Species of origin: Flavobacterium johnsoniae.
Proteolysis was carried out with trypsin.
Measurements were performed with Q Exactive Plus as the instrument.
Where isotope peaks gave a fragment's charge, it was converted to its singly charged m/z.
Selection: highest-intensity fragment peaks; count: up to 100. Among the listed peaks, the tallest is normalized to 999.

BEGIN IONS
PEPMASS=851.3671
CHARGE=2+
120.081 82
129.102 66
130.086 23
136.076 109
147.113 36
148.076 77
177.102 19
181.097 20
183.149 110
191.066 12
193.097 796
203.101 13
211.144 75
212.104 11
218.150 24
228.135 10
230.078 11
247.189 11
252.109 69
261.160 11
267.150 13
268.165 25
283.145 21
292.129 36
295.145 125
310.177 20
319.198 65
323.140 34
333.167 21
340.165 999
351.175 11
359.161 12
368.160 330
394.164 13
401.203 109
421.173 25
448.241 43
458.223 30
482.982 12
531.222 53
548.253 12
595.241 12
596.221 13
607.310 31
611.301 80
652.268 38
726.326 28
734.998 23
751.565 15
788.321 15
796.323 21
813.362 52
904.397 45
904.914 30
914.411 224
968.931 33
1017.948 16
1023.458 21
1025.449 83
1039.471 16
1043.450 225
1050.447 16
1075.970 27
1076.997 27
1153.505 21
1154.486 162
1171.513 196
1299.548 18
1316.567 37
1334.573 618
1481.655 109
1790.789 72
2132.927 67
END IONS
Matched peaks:
mz,ion
120.081,Imm-F
129.102,y1-H2O
130.086,y1-NH3
136.076,Imm-Y
147.113,y1
193.097,a1
218.150,y2
292.129,int(YQ)
319.198,y3
340.165,a2
368.160,b2
394.164,int(YET)
421.173,int(YQE)
448.241,y4
531.222,b3
611.301,y5
726.326,y6
788.321,b5
813.362,y7
914.411,y8
1025.449,y9-H2O
1043.450,y9
1153.505,y10-H2O
1154.486,y10-NH3
1171.513,y10
1316.567,y11-H2O
1334.573,y11
1481.655,y12
Hits: {"(+57.02)-YFYQETSDYETAK": "75%"}
Observed mass: 1700.720 Da